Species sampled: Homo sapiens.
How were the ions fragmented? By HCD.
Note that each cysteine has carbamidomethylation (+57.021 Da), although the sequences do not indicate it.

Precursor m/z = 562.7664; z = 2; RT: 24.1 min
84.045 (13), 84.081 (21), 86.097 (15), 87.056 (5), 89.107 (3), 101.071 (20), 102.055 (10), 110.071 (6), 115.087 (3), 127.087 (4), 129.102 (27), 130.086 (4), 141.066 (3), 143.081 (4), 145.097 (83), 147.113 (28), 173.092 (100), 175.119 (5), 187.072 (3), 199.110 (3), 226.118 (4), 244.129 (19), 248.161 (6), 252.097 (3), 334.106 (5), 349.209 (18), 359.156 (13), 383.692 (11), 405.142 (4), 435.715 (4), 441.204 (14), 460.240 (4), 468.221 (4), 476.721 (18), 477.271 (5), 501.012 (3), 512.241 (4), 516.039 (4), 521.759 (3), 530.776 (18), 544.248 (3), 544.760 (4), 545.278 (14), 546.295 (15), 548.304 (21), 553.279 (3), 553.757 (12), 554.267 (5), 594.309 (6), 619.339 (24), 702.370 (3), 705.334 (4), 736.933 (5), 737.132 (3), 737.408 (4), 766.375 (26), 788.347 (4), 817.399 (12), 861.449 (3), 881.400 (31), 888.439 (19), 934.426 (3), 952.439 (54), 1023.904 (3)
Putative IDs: {"TAADM[Oxidation]AAQTTK": "99%"}
Molecular formula: C44H77N13O19S
Calculated monoisotopic mass: 1123.5179 Da
Share of listed intensity explained: 79%
Backbone bonds with an ion: 10 of 10
Measured neutral mass: 1123.518 Da
Order taken from the database: none
Fragment assignments: [(84.045, "immonium Q-NH3"), (84.081, "immonium K-NH3"), (101.071, "immonium Q"), (115.087, "AA-CO internal"), (129.102, "y(1)-H2O"), (130.086, "y(1)-NH3"), (143.081, "AA internal"), (145.097, "a(2)"), (147.113, "y(1)"), (173.092, "b(2)"), (187.072, "AD internal"), (226.118, "b(3)-H2O"), (244.129, "b(3)"), (248.161, "y(2)"), (334.106, "ADM[Oxidation] internal"), (349.209, "y(3)"), (359.156, "b(4)"), (383.692, "y(7)++"), (405.142, "AADM[Oxidation] internal"), (441.204, "y(8)++"), (460.240, "y(4)-NH3"), (476.721, "y(9)++"), (477.271, "y(4)"), (512.241, "y(10)++"), (548.304, "y(5)"), (553.757, "p-H2O++"), (619.339, "y(6)"), (766.375, "y(7)"), (817.399, "y(8)-CH4SO"), (881.400, "y(8)"), (888.439, "y(9)-CH4SO"), (934.426, "y(9)-H2O"), (952.439, "y(9)")]